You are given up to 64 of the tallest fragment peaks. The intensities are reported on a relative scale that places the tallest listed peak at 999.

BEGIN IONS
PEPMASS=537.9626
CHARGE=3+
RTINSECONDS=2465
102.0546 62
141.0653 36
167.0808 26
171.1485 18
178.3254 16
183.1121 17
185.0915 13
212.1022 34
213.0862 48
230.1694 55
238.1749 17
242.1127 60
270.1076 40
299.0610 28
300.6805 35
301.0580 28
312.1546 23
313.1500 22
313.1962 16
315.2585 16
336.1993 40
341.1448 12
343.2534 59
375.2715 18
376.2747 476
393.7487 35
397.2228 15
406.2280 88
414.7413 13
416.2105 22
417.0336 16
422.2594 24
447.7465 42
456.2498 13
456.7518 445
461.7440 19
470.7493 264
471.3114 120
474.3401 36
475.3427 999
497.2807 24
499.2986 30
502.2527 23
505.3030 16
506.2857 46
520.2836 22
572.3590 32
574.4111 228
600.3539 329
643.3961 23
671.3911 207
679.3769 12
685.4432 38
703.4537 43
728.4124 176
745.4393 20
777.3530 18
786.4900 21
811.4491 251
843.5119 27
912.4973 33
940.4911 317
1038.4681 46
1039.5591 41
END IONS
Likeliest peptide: [TMT6plex]-IQEAGT[Phospho]EVVK[TMT6plex]
Probability correct: 99%
Molecular formula: C62[13C]8H121N14[15N]2O24P | Calculated monoisotopic mass: 1610.8686 Da | Bonds covered: 9 of 9 | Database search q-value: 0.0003 | Residues the ladder does not order: none
Labelled peaks: 102.0546 -> Imm-E, 230.1694 -> intact tag, 238.1749 -> y(2)²⁺, 315.2585 -> a(1), 343.2534 -> b(1), 376.2747 -> y(1), 393.7487 -> y(5)-H3PO4²⁺, 422.2594 -> y(6)-H3PO4²⁺, 471.3114 -> b(2), 475.3427 -> y(2), 505.3030 -> parent-H3PO4³⁺, 572.3590 -> a(3), 574.4111 -> y(3), 600.3539 -> b(3), 643.3961 -> a(4), 671.3911 -> b(4), 685.4432 -> y(4)-H2O, 703.4537 -> y(4), 728.4124 -> b(5), 786.4900 -> y(5)-H3PO4, 811.4491 -> b(6)-H3PO4, 843.5119 -> y(6)-H3PO4, 940.4911 -> b(7)-H3PO4, 1038.4681 -> b(7), 1039.5591 -> b(8)-H3PO4

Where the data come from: This sample is of Mus musculus origin. Conditions of this sample: strain: C57BL/6J; material: quadriceps muscle; extract: TiO2 phosphopeptide enrichment (acetyl-lysine flow-through); sex: female; mixed groups: young, aged, aged + Corylin, pooled reference. The sample was digested using trypsin. Instrument: Orbitrap Fusion Lumos.